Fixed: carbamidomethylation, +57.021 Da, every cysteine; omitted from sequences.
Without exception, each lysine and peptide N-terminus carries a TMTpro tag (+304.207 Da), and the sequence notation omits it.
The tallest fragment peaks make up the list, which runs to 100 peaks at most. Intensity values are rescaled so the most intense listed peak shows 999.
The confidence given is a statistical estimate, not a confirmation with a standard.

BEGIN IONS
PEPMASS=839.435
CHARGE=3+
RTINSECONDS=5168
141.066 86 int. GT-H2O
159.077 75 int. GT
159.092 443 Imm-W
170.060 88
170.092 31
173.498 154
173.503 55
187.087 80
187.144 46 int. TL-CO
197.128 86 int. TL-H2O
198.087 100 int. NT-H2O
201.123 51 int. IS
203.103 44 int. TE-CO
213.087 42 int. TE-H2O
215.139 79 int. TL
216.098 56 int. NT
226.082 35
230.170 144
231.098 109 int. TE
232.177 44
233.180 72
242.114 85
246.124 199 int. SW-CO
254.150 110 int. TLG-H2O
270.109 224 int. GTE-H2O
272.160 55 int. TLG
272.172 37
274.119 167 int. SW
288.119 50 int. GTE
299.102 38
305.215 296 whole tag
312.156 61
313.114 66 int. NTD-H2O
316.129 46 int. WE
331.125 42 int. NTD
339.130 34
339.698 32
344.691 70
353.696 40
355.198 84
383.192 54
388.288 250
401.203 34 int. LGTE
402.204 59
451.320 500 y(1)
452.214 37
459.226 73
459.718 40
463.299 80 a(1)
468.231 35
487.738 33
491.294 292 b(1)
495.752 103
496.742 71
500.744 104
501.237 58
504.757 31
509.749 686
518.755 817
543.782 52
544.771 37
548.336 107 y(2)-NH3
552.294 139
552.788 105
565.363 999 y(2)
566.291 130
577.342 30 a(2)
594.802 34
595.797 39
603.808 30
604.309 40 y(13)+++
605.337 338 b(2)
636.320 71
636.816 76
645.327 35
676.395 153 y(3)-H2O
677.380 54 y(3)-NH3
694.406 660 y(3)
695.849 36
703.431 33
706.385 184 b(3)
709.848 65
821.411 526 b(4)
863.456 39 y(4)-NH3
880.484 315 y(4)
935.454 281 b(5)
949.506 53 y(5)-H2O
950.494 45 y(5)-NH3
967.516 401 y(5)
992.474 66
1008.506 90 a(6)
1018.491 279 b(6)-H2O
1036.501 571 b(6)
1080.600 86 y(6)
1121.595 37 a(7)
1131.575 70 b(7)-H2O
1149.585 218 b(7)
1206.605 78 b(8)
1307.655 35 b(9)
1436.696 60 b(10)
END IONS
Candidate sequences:
- WNTDNTLGTEISWENK [very strong, 99%]
Chemical formula: C99[13C]14H172N24[15N]4O36
Cleavages seen: 15 of 15
Species: Rattus norvegicus
Measured neutral mass: 2515.283 Da

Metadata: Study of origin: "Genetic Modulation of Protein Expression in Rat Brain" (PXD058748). The sample was taken from Rattus norvegicus. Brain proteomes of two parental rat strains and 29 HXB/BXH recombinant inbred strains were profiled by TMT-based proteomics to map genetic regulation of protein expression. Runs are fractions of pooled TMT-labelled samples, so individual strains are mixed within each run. Experimental condition: material: whole brain. Peptides were generated by digestion with trypsin. Note that the data were acquired on Orbitrap Fusion with HCD fragmentation.